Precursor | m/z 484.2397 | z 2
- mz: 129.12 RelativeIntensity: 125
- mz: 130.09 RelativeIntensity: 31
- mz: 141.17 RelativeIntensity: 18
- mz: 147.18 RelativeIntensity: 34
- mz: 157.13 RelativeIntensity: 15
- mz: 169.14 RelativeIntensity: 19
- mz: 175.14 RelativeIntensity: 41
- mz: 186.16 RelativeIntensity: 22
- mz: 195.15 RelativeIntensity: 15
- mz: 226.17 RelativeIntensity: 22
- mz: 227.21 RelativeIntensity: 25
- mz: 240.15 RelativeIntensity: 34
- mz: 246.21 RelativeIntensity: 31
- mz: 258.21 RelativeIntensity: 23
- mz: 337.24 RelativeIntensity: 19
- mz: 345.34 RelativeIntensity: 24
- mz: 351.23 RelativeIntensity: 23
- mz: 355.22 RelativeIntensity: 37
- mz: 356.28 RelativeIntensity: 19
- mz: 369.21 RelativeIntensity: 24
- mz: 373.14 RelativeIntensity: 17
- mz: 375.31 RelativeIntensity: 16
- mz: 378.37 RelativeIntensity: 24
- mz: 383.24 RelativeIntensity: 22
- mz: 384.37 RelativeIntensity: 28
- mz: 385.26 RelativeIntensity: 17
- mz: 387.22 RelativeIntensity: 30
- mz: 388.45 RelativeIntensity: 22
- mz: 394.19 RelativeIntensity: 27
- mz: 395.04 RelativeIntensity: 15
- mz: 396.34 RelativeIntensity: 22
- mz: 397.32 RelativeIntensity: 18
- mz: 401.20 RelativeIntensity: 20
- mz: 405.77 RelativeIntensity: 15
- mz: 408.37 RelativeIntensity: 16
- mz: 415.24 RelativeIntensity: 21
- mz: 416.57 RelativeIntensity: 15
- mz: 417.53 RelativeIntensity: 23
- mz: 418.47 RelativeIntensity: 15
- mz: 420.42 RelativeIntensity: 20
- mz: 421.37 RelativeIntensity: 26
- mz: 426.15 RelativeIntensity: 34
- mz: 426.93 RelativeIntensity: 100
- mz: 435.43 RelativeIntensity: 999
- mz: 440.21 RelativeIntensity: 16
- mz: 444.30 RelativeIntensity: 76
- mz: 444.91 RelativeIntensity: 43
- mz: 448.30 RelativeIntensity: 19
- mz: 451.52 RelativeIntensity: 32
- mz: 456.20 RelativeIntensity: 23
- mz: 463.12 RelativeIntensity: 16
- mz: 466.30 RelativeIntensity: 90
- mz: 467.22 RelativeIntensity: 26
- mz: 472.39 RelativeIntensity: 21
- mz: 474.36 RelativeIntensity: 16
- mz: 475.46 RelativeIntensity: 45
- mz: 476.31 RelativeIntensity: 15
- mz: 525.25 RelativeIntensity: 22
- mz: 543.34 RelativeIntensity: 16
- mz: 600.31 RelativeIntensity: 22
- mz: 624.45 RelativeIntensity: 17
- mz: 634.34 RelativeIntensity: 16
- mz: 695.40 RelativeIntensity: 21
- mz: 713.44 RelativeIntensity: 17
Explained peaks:
* 175.14 = y1 +R
* 246.21 = y2 +A
* 345.34 = y3 +V
* 543.34 = y5-H3PO4
* 713.44 = y7-H3PO4
* 396.34 = b4-H3PO4
* 525.25 = b5-H3PO4
* 695.40 = b7-H3PO4
* 129.12 = a1
* 466.30 = a4
* 435.43 = precursor-H3PO4++
Call: RAVS[+79.9663]EVAR (90%) or RILGS[+79.9663]DAR (5%)
Modified residues: phosphorylation on S4
Calculated monoisotopic mass: 966.4648 Da
Error: +0.1 ppm
Share of listed intensity explained: 51%
Bonds covered: 3 of 7
Order not shown by the fragments: R1-E5

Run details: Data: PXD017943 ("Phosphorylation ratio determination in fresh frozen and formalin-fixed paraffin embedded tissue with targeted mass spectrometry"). The sample material stems from Homo sapiens. The sample: material: fresh frozen brain tissue; clinical group: normal brain. Instrument | Orbitrap Fusion Lumos. The fragment scans are low resolution (about ±0.5 m/z).